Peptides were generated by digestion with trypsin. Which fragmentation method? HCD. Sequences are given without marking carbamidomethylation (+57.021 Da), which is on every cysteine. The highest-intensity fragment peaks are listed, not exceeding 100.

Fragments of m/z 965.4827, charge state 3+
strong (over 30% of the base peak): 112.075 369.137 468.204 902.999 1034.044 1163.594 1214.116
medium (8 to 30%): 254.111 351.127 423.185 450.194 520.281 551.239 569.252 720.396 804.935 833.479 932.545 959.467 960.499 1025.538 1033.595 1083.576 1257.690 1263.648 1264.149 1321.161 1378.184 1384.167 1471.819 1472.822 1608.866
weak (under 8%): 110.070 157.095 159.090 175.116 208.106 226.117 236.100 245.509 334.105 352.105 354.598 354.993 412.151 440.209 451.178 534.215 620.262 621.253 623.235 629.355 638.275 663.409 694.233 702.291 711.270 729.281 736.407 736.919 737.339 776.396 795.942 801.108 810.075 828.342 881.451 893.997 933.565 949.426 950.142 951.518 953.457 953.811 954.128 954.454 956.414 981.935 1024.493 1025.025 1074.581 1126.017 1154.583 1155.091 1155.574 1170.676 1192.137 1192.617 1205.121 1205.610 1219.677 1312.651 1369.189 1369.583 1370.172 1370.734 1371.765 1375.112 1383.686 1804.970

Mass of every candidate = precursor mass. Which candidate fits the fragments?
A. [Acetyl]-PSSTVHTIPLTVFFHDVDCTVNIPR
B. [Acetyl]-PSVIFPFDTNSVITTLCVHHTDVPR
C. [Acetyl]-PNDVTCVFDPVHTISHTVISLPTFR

C
Ion matches (b and y): 2 for A, 6 for B and 26 for C.

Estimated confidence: probable, 90%
Peak identities: {"110.070": "imm H", "112.075": "a1", "175.116": "y1", "226.117": "a2", "236.100": "b2-18", "254.111": "b2", "351.127": "b3-18", "369.137": "b3", "440.209": "a4", "450.194": "b4-18", "451.178": "b4-17", "468.204": "b4", "520.281": "y4", "551.239": "b5-18", "569.252": "b5", "711.270": "b6-18", "720.396": "y6", "729.281": "b6", "736.407": "y13^2+", "804.935": "y14^2+", "828.342": "b7", "833.479": "y7", "893.997": "y16-18^2+", "902.999": "y16^2+", "932.545": "y8", "959.467": "precursor-18^3+", "981.935": "b17^2+", "1025.538": "y18-17^2+", "1033.595": "y9", "1034.044": "y18^2+", "1074.581": "y19-18^2+", "1083.576": "y19^2+", "1154.583": "y20-18^2+", "1155.091": "y20-17^2+", "1163.594": "y20^2+", "1205.121": "y21-18^2+", "1205.610": "y21-17^2+", "1214.116": "y21^2+", "1257.690": "y11", "1263.648": "y22^2+", "1264.149": "y22^2+ isotope", "1312.651": "y23-17^2+", "1321.161": "y23^2+", "1369.189": "y24-18^2+", "1378.184": "y24^2+", "1471.819": "y13", "1472.822": "y13 isotope", "1608.866": "y14", "1804.970": "y16"}